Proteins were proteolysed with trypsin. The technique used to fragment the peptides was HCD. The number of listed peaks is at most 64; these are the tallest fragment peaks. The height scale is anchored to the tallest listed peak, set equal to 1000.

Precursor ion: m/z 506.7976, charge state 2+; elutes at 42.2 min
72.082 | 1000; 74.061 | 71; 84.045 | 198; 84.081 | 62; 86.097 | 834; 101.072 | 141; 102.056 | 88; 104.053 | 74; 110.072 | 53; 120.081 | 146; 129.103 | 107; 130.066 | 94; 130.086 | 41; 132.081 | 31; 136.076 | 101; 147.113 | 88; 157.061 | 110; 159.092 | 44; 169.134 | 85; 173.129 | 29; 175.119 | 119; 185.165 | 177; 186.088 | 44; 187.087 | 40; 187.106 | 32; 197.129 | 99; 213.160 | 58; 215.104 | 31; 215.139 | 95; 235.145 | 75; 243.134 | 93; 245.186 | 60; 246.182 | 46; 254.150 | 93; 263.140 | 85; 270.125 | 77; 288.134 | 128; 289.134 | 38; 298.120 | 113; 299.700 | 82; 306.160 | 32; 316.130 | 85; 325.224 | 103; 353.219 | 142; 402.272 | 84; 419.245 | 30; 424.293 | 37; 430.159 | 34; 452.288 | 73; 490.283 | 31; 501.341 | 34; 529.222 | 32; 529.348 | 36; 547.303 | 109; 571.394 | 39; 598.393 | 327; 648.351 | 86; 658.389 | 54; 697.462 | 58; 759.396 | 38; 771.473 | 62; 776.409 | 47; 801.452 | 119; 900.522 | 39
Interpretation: EWVPVGVVK
Confidence in the match: 99%
Precursor error: +5.3 ppm
Matched intensity: 43%
Bond coverage: 6 of 8
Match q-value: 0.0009
Precursor neutral mass: 1011.581 Da
Order not shown by the fragments: E1-W2, G6-V7
What each peak is:
72.082 imm(V)
84.045 imm(E-18)
84.081 imm(K-17)
102.056 a1
129.103 y1-18
130.086 y1-17
147.113 y1
159.092 imm(W)
246.182 y2
254.150 internal-PVG
288.134 a2
298.120 b2-18
299.700 y6^2
316.130 b2
353.219 internal-VPVG
402.272 y4
452.288 internal-PVGVV
501.341 y5
598.393 y6
697.462 y7